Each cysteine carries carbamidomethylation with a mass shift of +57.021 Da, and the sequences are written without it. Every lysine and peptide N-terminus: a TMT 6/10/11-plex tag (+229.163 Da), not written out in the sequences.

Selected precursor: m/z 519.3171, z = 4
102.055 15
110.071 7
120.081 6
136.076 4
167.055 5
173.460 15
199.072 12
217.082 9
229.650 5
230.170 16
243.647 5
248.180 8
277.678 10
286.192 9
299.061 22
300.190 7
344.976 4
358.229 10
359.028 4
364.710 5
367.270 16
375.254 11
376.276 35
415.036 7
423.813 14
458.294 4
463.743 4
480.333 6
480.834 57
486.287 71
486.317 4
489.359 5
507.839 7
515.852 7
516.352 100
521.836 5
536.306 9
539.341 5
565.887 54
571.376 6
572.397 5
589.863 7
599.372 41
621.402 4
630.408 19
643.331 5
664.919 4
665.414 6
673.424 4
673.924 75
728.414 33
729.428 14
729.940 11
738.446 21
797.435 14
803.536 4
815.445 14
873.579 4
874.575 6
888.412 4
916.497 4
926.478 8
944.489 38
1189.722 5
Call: QQIESEVANLKK (near certain)
Modified residues: only the fixed ones
Chemical formula: C83[13C]12H163N20[15N]3O27
Explained intensity: 74%
Backbone bonds with an ion: 11 of 11
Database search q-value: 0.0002
Source protein: COP9 signalosome complex subunit 7a (COPS7A, Q9UBW8)
Residues: 207-218
Species: Homo sapiens
Precursor neutral mass: 2073.239 Da
Interpreted peaks: 516.352 is y5(2+); 673.924 is y8(2+); 486.287 is b2; 480.834 is y4(2+); 565.887 is y6(2+); 599.372 is b3; 944.489 is b6; 376.276 is y1; 728.414 is b4; 738.446 is y9(2+); 630.408 is y7(2+); 367.270 is y2(2+); 230.170 is cleaved tag; 102.055 is E immonium; 797.435 is b5-H2O; 423.813 is y3(2+); 815.445 is b5; 199.072 is internal-ES-H2O; 358.229 is b1; 217.082 is internal-ES; 926.478 is b6-H2O; 507.839 is y5-NH3(2+); 665.414 is y8-NH3(2+); 571.376 is a3; 916.497 is a6; 621.402 is y7-H2O(2+); 458.294 is a2; 664.919 is y8-H2O(2+)

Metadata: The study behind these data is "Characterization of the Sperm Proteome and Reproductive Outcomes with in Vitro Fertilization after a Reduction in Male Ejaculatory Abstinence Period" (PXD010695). This sample is of Homo sapiens origin. Experimental condition: material: sperm from semen; clinical group: normal. Proteins were digested with trypsin. Spectra from Orbitrap Fusion, fragmentation method HCD.